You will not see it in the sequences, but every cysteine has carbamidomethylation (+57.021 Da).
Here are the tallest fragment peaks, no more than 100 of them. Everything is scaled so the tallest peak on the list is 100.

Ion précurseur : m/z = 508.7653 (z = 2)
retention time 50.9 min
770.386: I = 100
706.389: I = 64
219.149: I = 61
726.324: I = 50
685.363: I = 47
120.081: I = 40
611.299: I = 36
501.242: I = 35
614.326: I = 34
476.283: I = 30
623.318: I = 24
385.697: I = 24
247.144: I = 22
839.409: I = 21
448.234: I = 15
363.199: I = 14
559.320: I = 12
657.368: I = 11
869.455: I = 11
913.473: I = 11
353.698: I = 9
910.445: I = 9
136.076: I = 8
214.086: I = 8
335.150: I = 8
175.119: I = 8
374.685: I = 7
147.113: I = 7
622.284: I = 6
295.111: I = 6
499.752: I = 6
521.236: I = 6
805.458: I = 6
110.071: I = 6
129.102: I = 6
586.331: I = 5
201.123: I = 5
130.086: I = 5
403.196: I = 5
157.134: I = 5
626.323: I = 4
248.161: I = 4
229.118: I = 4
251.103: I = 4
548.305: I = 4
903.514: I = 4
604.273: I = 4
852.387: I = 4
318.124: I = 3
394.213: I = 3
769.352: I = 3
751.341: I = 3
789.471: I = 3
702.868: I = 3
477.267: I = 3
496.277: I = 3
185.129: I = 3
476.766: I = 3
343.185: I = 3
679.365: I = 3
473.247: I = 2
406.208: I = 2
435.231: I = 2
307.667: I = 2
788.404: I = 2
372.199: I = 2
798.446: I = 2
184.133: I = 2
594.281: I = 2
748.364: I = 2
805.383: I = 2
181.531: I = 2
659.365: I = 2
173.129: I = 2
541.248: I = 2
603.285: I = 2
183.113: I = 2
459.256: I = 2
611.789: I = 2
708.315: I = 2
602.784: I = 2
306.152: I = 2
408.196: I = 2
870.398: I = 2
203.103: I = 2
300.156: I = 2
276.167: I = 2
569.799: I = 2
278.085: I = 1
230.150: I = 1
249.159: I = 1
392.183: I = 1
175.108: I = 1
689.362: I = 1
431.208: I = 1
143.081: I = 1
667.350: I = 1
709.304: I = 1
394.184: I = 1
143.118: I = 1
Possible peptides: {"FVFM[Oxidation]LSTR": "high"}
Modifications: oxidation on M4
Chemical formula: C47H73N11O12S
Calculated mass: 1015.5161 Da
Precursor mass error: -0.0 ppm
Explained intensity: 48%
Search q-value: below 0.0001
Neutral mass: 1015.516 Da
Order not fixed by the main ion series: none
Peak labels: y6+ = 770.386, y6-CH4SO+ = 706.389, a2+ = 219.149, immonium F = 120.081, y4+ = 476.283, y5+ = 623.318, y6++ = 385.697, b2+ = 247.144, y3+ = 363.199, y5-CH4SO+ = 559.320, y7+ = 869.455, y6-CH4SO++ = 353.698, y1+ = 175.119, y7-CH4SO+ = 805.458, b3+ = 394.213, parent-CH4SO++ isotope = 477.267, parent-CH4SO++ = 476.766, y7++ = 435.231, b4+ = 541.248, y4-NH3+ = 459.256, int FM[Oxidation]L = 408.196, y2+ = 276.167
Likely co-fragmented peptide: RSGAELALDYLCR [z=3] - y2+ = 335.150, b4+ = 372.199, y3+ = 448.234, b5+ = 501.242, y4+ = 611.299, b6+ = 614.326, b7+ = 685.363, y5+ = 726.324, b8+ = 798.446, y6+ = 839.409, y7+ = 910.445, b9+ = 913.473

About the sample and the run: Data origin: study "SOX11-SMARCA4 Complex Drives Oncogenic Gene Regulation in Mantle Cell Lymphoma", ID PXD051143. Taxonomy: Homo sapiens. Sample conditions: strain: JVM2; material: nuclear protein extract; genotype: BioID2-SOX11 fusion; treatment: doxycycline 0.1 ug/mL and biotin 50 uM; time: 24 h; extract: streptavidin pull-down of biotinylated proteins. The protein sample was treated with trypsin for digestion. Precursors were fragmented using HCD; instrument: Orbitrap Fusion Lumos.